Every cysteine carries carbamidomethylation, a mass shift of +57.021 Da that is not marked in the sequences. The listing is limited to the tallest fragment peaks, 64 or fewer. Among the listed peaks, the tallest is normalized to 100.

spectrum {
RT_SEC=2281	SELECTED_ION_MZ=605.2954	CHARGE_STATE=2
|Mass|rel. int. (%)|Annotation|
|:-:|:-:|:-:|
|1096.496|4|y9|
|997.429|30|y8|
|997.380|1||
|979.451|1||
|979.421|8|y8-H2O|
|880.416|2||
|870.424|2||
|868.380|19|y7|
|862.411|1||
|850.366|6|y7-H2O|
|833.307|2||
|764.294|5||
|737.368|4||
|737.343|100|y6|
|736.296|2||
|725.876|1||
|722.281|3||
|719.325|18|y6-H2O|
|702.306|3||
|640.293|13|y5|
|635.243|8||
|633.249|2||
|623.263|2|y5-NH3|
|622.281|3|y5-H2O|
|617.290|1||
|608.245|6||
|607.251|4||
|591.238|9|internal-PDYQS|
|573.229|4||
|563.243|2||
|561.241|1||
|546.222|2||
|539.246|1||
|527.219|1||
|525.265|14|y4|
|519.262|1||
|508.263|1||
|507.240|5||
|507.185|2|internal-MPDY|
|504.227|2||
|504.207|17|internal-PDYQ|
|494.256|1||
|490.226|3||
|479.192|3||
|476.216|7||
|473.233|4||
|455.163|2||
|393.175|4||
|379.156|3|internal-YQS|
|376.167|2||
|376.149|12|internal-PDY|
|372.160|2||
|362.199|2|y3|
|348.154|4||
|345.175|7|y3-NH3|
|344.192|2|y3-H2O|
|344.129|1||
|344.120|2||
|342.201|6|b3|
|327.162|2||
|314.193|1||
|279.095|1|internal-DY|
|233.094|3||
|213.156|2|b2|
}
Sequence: LVEMPDYQSK
ID confidence: confident, 99%
Chemical formula: C53H84N12O18S
Calculated monoisotopic mass: 1208.5747 Da
Matched intensity: 72%
Observed mass: 1208.576 Da

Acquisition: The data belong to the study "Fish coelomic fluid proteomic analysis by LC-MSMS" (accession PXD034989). The protease here was trypsin. The instrument in this experiment was timsTOF Pro.